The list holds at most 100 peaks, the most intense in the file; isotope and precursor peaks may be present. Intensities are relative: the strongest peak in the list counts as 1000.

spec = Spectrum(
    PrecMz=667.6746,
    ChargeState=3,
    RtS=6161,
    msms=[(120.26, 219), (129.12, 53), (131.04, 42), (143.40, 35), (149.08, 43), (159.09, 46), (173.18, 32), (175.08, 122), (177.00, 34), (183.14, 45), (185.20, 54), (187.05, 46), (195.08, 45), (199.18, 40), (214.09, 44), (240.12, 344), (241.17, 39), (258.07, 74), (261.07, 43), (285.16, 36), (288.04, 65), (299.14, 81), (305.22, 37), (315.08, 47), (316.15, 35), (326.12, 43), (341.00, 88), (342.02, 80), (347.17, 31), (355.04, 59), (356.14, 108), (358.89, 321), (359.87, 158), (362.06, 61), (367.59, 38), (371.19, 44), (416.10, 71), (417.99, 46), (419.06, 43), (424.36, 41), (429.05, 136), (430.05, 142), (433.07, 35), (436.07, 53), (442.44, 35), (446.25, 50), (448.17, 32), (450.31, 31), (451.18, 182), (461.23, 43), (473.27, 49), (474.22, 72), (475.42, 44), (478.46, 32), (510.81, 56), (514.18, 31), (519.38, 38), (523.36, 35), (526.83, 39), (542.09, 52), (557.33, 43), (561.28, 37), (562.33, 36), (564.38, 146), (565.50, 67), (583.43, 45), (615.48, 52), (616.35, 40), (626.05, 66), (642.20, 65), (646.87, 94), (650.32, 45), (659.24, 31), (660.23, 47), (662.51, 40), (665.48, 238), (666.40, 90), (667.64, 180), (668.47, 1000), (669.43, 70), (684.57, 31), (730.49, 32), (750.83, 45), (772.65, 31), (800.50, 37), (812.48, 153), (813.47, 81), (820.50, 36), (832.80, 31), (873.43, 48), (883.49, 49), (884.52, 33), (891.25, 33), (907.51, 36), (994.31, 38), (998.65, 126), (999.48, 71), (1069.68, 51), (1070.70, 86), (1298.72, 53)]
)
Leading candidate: GTVIGGFAGATADAFTLFER
Reliability: very high
Mods: none
Share of listed intensity explained: 30%
Bond coverage: 12 of 19
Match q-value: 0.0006
Protein match: ATP-dependent protease subunit HslV (hslV, A9W0F2)
Species: Methylorubrum extorquens
Order not shown by the fragments: G1-T2, G5-A8, G9-T11, F18-E19
Fragment ions:
  175.08 y1
  451.18 y3
  564.38 y4
  665.48 y5
  812.48 y6
  883.49 y7
  442.44 y7(2+)
  998.65 y8
  1069.68 y9
  1298.72 y12
  159.09 b2
  258.07 b3
  371.19 b4
  240.12 b3-18
  131.04 a2
  120.26 immonium F
  565.50 y4 M+1
  666.40 y5 M+1
  813.47 y6 M+1
  884.52 y7 M+1
  999.48 y8 M+1

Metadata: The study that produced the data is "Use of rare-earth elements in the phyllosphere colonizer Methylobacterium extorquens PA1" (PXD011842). Sample from Methylorubrum extorquens PA1. Sample details: strain: PA1; material: bacterial cells. Proteolysis was carried out with trypsin. Mass spectrometer: Orbitrap Fusion. Fragmentation method: HCD. Expect fragment mass errors of up to 0.5 m/z.